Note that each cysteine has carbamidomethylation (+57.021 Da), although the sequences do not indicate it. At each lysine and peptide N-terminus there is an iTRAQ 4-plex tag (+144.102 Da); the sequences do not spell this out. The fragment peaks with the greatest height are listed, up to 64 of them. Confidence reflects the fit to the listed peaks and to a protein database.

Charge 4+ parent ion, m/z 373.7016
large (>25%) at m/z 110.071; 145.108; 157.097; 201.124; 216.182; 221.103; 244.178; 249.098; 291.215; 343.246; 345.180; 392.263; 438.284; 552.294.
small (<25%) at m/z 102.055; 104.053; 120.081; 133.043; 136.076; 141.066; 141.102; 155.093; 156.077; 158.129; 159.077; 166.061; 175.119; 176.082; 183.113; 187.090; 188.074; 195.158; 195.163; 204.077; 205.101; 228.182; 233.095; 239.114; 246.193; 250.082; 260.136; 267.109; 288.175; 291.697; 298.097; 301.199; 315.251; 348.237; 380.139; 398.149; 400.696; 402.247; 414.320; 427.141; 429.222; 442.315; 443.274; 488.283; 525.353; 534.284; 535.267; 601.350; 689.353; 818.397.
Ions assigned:
291.215: y1+ +K
392.263: y2+ +T
552.294: y3+ +C
689.353: y4+ +H
345.180: y4++
818.397: y5+ +E
244.178: b1+ +V
343.246: b2+ +V
442.315: b3+ +V
534.284: y3-H2O+
535.267: y3-NH3+
400.696: y5-H2O++
525.353: b4-H2O+
216.182: a1+
315.251: a2+
414.320: a3+
183.113: internal VT-H2O
201.124: internal VT
205.101: internal TM-CO
233.095: internal TM
239.114: internal EH-CO
249.098: internal EH-H2O
267.109: internal EH
298.097: internal HC
380.139: internal MEH-H2O
398.149: internal MEH
427.141: internal EHC
102.055: Imm-E
104.053: Imm-M
110.071: Imm-H
133.043: Imm-C(cam)
145.108: intact tag
Interpretation: VVVTMEHCTK - firm
PTMs: only the fixed ones; Formula: C58[13C]6H110N16[15N]2O18S2; Theoretical neutral mass: 1490.7829 Da; Error: -3.7 ppm; Cleavages seen: 8 of 9; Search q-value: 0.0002; Order taken from the database: T4-M5

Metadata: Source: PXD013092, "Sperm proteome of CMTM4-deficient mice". Species of origin: Mus musculus. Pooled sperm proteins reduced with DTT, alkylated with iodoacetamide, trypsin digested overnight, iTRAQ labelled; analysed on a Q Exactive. The sample: material: sperm; itraq mix: Cmtm4 knockout and wild type. Protein digestion was performed with trypsin. Note that the instrument was Q Exactive.